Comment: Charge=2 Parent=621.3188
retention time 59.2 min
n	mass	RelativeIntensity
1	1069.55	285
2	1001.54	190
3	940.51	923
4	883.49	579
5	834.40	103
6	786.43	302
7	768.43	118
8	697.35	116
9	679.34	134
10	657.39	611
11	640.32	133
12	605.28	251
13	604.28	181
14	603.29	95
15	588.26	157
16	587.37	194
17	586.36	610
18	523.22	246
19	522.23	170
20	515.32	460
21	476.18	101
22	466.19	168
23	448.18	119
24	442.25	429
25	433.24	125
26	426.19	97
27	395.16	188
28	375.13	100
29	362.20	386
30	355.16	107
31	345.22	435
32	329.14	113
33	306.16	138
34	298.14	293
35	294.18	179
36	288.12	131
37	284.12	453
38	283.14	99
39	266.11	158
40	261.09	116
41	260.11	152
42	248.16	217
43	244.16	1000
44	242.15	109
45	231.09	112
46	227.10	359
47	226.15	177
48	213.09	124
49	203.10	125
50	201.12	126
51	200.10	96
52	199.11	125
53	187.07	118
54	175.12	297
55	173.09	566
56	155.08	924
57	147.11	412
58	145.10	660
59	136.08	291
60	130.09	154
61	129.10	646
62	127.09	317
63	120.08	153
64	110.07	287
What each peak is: {"147.11": "y1 +K", "244.16": "y2 +P", "345.22": "y3 +T", "515.32": "y5 +GL", "586.36": "y6 +A", "657.39": "y7 +A", "786.43": "y8 +E", "883.49": "y9 +P", "442.25": "y9 2+", "940.51": "y10 +G", "1069.55": "y11 +E", "173.09": "b2 +AT", "129.10": "y1-H2O", "130.09": "y1-NH3", "226.15": "y2-H2O", "433.24": "y9-H2O 2+", "155.08": "b2-H2O", "284.12": "b3-H2O", "145.10": "a2", "187.07": "internal EG", "199.11": "internal TP", "200.10": "internal AAG", "227.10": "internal PE", "242.15": "internal AGL", "288.12": "internal TEG", "298.14": "internal PEA", "329.14": "internal EAAG", "355.16": "internal GPEA", "426.19": "internal PEAAG"}
Leading candidate: ATEGPEAAGLTPK, probability 99%
Modified residues: none; Elemental formula: C53H88N14O20; Precursor mass error: -5.5 ppm; Share of listed intensity explained: 65%; Cleavages seen: 10 of 12; Source protein: EH domain-binding protein 1-like protein 1 (Ehbp1l1, Q99MS7); Taxon: Mus musculus; Precursor neutral mass: 1240.623 Da; Order not fixed by the main ion series: A1-T2, G9-L10

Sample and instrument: The sample is from Mus musculus. The digesting enzyme was trypsin. The instrument was Orbitrap Exploris 480, and the fragmentation method was HCD.